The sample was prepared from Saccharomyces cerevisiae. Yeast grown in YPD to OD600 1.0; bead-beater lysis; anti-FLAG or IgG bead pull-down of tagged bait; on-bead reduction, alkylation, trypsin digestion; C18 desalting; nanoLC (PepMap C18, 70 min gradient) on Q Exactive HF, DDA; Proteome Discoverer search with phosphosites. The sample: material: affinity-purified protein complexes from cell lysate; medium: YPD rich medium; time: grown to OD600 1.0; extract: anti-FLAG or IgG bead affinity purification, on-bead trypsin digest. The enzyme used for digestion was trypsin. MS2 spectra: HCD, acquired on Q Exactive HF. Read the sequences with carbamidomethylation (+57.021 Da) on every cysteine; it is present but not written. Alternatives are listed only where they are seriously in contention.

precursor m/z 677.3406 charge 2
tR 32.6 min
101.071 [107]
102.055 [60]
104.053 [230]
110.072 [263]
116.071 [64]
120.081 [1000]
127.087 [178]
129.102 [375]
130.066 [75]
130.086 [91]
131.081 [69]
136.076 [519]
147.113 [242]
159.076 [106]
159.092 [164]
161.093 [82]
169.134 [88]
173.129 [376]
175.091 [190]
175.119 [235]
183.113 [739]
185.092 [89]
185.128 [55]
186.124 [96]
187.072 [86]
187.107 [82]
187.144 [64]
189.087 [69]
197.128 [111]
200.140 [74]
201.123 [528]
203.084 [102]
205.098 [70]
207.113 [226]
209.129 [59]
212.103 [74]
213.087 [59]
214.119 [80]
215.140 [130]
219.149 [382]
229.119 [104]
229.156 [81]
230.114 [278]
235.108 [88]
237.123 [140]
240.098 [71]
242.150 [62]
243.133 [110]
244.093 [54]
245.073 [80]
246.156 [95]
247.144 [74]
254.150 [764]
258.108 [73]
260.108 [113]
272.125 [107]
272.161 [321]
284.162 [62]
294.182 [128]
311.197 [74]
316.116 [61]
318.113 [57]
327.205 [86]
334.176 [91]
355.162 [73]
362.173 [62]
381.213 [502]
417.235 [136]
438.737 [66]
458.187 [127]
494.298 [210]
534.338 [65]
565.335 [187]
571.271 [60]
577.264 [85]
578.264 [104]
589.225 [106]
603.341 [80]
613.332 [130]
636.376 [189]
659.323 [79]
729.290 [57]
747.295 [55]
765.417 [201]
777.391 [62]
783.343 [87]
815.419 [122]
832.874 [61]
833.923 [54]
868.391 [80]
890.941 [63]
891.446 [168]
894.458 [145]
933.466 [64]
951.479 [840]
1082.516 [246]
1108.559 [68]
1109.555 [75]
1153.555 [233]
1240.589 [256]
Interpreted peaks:
102.055 imm(E)
104.053 imm(M)
120.081 imm(F)
129.102 y1-H2O
130.086 y1-NH3
131.081 SA-CO internal
147.113 y1
159.076 SA internal
173.129 a2
175.091 AM-CO internal
183.113 b2-H2O
185.128 AI internal
187.072 GE internal
201.123 b2
203.084 AM internal
207.113 SF-CO internal
235.108 SF internal
254.150 b3-H2O
260.108 AMG internal
272.125 EAA internal
272.161 b3
294.182 y2
316.116 GEE internal
318.113 MGE internal
381.213 y3
494.298 y4
565.335 y5
636.376 y6
765.417 y7
894.458 y8
933.466 y9-H2O
951.479 y9
1082.516 y10
1153.555 y11
1240.589 y12
Possible sequences:
  ISAMGEEAAISFK [0.99]
Calculated mass: 1352.6646 Da; Precursor mass error: +1.5 ppm; Stretches of unproven order: none